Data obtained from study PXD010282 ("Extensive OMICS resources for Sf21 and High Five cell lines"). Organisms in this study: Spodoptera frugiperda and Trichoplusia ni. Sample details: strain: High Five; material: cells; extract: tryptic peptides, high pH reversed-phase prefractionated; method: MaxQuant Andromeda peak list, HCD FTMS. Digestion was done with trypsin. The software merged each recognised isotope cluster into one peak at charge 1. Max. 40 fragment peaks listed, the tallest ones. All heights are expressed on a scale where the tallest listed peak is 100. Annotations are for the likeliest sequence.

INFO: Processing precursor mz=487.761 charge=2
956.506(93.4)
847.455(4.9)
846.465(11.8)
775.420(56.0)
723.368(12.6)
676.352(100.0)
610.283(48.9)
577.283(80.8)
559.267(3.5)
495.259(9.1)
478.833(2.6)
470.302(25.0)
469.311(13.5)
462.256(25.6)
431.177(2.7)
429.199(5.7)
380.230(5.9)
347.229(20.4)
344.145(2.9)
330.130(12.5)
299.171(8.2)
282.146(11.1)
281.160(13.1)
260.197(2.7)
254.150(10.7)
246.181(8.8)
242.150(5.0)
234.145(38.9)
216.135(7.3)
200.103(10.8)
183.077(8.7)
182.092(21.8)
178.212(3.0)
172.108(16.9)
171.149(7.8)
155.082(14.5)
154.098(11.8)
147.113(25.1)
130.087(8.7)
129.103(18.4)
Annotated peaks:
- 147.113: y1 +K
- 234.145: y2 +S
- 347.229: y3 +L
- 462.256: y4 +D
- 577.283: y5 +D
- 676.352: y6 +V
- 775.420: y7 +V
- 846.465: y8 +A
- 200.103: b2 +QA
- 299.171: b3 +V
- 129.103: y1-H2O
- 130.087: y1-NH3
- 216.135: y2-H2O
- 559.267: y5-H2O
- 182.092: b2-H2O
- 183.077: b2-NH3
- 281.160: b3-H2O
- 282.146: b3-NH3
- 380.230: b4-H2O
- 495.259: b5-H2O
- 610.283: b6-H2O
- 723.368: b7-H2O
- 172.108: a2
- 330.130: int(VDD)
- 344.145: int(DDL)
- 429.199: int(VVDD)
- 431.177: int(DDLS)
Peptide call: QAVVDDLSK
Conf.: favoured
Alternative assignments: QAVVDDISK [outside chance]